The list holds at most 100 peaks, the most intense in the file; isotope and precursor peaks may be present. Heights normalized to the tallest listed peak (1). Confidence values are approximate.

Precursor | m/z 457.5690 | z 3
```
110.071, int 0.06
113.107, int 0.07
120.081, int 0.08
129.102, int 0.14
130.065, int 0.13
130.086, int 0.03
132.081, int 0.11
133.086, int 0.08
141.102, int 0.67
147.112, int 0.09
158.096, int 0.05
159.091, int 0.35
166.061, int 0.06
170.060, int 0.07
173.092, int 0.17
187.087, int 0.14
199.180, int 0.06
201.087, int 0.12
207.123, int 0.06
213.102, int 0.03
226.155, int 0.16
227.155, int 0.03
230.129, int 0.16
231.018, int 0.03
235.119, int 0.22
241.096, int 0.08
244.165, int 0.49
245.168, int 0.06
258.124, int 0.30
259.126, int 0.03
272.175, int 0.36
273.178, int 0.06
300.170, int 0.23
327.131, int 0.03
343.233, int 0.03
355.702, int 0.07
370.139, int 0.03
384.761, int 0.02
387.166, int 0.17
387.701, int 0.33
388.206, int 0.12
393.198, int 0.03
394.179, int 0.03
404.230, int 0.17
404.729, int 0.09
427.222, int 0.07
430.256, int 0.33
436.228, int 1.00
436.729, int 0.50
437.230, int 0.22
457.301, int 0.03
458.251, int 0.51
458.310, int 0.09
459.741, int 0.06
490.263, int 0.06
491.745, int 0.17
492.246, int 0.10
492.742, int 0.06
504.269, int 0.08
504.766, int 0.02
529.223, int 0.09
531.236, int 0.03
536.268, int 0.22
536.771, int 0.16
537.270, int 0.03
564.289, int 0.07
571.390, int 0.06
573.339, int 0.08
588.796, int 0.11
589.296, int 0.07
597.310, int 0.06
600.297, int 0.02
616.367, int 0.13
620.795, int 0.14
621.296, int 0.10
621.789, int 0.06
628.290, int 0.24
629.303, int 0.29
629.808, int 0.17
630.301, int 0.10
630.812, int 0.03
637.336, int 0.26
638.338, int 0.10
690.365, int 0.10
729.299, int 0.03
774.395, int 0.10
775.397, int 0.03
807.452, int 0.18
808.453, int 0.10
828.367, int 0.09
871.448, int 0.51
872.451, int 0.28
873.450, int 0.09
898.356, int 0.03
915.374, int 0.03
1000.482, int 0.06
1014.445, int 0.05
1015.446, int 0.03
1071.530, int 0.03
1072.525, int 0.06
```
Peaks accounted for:
ion	m/z
y1	147.112
y2	244.165
y3	343.233
y4	490.263
y5	637.336
y6	774.395
y6++	387.701
y7	871.448
y7++	436.228
y8	1000.482
y9	1071.530
y9++	536.268
y10++	629.303
b2	300.170
b5	597.310
y1-H2O	129.102
y1-NH3	130.086
y2-H2O	226.155
y5-CH4SO	573.339
y6-CH4SO++	355.702
y7-CH4SO	807.452
y7-CH4SO++	404.230
y8-H2O++	491.745
y9-CH4SO++	504.269
y10-NH3++	620.795
a2	272.175
internal AE-CO	173.092
internal AE	201.087
internal PH-CO	207.123
internal WA-CO	230.129
internal PH	235.119
internal WA	258.124
internal WAE	387.166
internal FM[Oxidation]V	394.179
internal PHFM[Oxidation]	529.223
internal HFM[Oxidation]V	531.236
internal PHFM[Oxidation]V	628.290
immonium H	110.071
immonium F	120.081
immonium W	159.091
y2 M+1	245.168
internal WA M+1	259.126
a2 M+1	273.178
y6++ M+1	388.206
y7-CH4SO++ M+1	404.729
y7++ M+1	436.729
y7++ M+2	437.230
y8-H2O++ M+1	492.246
y9-CH4SO++ M+1	504.766
y9++ M+1	536.771
y9++ M+2	537.270
y10-NH3++ M+1	621.296
y10++ M+1	629.808
y5 M+1	638.338
y6 M+1	775.397
y7-CH4SO M+1	808.453
y7 M+1	872.451
y7 M+2	873.450
ID: IWAEPHFM[Oxidation]VPK - 99%
PTMs: oxidation on M8
Measured neutral mass: 1369.685 Da
Residues whose order the peaks leave open: none

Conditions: The sample was obtained from Homo sapiens. Fragmentation by HCD.